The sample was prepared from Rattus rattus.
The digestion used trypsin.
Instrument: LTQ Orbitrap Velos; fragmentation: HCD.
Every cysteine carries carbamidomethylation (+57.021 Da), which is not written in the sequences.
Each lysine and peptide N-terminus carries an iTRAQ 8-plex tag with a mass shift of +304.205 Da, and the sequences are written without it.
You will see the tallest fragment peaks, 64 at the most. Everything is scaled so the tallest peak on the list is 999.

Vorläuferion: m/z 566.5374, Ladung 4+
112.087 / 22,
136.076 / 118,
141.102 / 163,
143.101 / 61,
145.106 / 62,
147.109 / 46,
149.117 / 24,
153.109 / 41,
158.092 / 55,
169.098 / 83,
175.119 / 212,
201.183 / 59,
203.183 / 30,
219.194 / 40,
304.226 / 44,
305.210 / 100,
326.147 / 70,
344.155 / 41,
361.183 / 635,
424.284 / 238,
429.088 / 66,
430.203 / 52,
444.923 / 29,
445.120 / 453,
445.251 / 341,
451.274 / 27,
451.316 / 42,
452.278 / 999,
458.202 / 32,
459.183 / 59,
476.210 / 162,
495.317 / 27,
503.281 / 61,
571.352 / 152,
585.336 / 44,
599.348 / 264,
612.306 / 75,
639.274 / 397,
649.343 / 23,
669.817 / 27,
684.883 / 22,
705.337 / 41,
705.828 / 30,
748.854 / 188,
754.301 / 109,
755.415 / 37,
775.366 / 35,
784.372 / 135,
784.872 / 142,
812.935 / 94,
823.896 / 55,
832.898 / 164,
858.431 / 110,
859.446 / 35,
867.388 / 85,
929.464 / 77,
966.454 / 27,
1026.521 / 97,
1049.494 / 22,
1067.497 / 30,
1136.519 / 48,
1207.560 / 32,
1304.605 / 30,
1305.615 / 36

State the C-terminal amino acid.
That is arginine (R).

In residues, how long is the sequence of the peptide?
17 residues long.

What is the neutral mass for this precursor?
That works out to 2262.120 Da: (m/z − 1.00728) × 4.

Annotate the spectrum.
175.119 is y1 | 361.183 is y3 | 476.210 is y4 | 639.274 is y5 | 754.301 is y6 | 867.388 is y7 | 966.454 is y8 | 1067.497 is y9 | 612.306 is y10^2+ | 669.817 is y11^2+ | 705.337 is y12^2+ | 748.854 is y13^2+ | 784.372 is y14^2+ | 832.898 is y15^2+ | 452.278 is b1 | 599.348 is b2 | 649.343 is b9^2+ | 812.935 is b12^2+ | 158.092 is y1-NH3 | 344.155 is y3-NH3 | 458.202 is y4-H2O | 459.183 is y4-NH3 | 1049.494 is y9-H2O | 775.366 is y14-H2O^2+ | 823.896 is y15-H2O^2+ | 424.284 is a1 | 571.352 is a2 | 141.102 is int. PA-CO | 169.098 is int. PA | 430.203 is int. SADR | 112.087 is immonium R-NH3 | 136.076 is immonium Y | 305.210 is intact tag | 705.828 is y12^2+ isotope | 784.872 is y14^2+ isotope

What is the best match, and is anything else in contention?
FFPASADRTVIDYN[+0.9840]GER [very strong, 99%]

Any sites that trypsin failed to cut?
1, after R8.

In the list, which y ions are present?
y1, y3, y4, y5, y6, y7, y8, y9, y10, y11, y12, y13, y14 and y15.

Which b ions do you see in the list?
b1, b2, b9 and b12.